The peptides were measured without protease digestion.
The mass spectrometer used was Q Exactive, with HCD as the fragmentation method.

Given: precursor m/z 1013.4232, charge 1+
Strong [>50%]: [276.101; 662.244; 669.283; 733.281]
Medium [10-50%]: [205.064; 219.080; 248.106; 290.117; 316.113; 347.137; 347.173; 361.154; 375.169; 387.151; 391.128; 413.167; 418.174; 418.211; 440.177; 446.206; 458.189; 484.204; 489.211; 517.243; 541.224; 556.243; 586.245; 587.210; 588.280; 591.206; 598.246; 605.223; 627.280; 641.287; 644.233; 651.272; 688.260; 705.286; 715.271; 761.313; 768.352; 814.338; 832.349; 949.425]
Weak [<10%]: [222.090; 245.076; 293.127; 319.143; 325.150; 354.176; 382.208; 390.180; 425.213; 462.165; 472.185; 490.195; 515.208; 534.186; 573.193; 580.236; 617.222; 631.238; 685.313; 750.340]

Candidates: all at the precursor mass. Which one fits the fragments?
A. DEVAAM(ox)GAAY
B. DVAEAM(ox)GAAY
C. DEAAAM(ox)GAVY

Chosen: C (DEAAAM(ox)GAVY). How many b and y ions does each candidate match? 3 for A, 2 for B and 10 for C.

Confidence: 0.99
Ions assigned:
245.076 → b2
276.101 → internal AM(ox)G
290.117 → internal AAM(ox)
316.113 → b3
347.137 → internal AAM(ox)G
361.154 → internal AAAM(ox)
375.169 → internal M(ox)GAV
387.151 → b4
440.177 → b5-18
458.189 → b5
541.224 → b6-64
556.243 → y5
587.210 → b6-18
598.246 → b7-64
605.223 → b6
627.280 → y6
644.233 → b7-18
662.244 → b7
669.283 → b8-64
705.286 → a8
715.271 → b8-18
733.281 → b8
768.352 → b9-64
814.338 → b9-18
832.349 → b9
949.425 → precursor-64